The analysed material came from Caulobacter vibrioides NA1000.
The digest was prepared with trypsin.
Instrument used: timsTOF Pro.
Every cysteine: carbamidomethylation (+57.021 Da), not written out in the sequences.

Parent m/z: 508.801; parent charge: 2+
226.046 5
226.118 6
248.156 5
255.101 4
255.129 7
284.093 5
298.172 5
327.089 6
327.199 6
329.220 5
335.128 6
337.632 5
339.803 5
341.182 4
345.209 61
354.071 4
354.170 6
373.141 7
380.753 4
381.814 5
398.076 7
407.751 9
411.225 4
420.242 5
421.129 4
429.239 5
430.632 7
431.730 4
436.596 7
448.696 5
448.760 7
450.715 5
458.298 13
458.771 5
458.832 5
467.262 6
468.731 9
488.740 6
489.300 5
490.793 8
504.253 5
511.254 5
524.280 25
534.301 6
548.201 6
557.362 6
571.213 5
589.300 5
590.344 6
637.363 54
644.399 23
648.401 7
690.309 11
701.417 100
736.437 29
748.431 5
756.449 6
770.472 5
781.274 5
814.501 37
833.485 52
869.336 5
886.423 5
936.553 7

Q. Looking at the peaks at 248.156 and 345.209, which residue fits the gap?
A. gap=97.053; residue=proline (P); residue mass=97.053

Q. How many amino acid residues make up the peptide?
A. Residues: 10.

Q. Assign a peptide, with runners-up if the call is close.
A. TTLGSVLPTK
Estimated confidence: very high, 99%

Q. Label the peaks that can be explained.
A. 248.156 = y2 | 345.209 = y3 | 458.298 = y4 | 557.362 = y5 | 644.399 = y6 | 701.417 = y7 | 814.501 = y8 | 407.751 = y8++ | 327.199 = y3-H2O | 298.172 = b3-H2O

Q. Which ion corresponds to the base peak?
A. Peak m/z 701.417 -> y7: the last 7 residues (GSVLPTK), charge 1+.